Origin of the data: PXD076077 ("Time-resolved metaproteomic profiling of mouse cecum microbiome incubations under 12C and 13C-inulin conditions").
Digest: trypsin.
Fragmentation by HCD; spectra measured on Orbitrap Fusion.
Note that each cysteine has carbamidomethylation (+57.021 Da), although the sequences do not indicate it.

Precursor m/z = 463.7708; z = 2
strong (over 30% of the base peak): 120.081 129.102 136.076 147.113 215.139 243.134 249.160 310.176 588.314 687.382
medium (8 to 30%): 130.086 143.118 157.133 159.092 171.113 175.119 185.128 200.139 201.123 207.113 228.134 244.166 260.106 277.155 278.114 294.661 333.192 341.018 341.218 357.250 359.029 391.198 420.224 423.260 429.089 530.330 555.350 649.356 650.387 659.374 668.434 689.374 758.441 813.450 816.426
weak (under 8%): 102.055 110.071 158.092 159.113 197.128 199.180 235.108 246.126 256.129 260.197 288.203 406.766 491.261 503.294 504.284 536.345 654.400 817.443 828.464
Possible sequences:
  LYNIIYK, 0.98
Mods: none | Molecular formula: C46H71N9O11 | Calculated monoisotopic mass: 925.5273 Da | Matched intensity: 35% | Bonds covered: 6 of 6 | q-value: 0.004
Explained peaks: 129.102 is y1-H2O, 130.086 is y1-NH3, 136.076 is imm Y, 147.113 is y1, 249.160 is a2, 277.155 is b2, 310.176 is y2, 341.218 is internal NII, 391.198 is b3, 423.260 is y3, 504.284 is b4, 536.345 is y4, 650.387 is y5, 813.450 is y6